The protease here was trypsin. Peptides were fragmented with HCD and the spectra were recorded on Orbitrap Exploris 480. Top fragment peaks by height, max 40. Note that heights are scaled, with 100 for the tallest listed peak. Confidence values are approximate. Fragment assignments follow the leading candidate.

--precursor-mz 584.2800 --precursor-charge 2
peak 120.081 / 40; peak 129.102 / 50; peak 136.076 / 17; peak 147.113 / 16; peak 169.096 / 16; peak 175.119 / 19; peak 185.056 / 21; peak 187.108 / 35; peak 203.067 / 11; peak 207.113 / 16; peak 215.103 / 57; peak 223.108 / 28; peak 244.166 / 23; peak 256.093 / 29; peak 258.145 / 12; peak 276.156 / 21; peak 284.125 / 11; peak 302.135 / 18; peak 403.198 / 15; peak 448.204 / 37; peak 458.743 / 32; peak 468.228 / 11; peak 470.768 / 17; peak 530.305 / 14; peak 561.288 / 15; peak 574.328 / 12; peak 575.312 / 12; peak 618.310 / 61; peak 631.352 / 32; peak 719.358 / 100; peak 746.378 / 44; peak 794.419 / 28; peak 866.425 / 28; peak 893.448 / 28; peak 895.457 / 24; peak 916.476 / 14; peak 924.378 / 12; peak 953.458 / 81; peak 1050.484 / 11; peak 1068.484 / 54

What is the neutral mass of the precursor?
It is 1166.545 Da, since (m/z − 1.00728) × 2 gives that value.

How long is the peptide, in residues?
Length: 11 residues.

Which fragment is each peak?
120.081 = Imm-F, 129.102 = y1-H2O+, 147.113 = y1+, 185.056 = int DS-H2O, 187.108 = a2+, 203.067 = int DS, 215.103 = b2+, 258.145 = y2-H2O+, 276.156 = y2+, 284.125 = b3-H2O+, 302.135 = b3+, 448.204 = y4+, 468.228 = y9-H2O++, 561.288 = y5+, 618.310 = y6+, 719.358 = y7+, 866.425 = y8+, 953.458 = y9+, 1050.484 = y10-H2O+, 1068.484 = y10+

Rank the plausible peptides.
VDSFTGIGDEK, very strong, 99%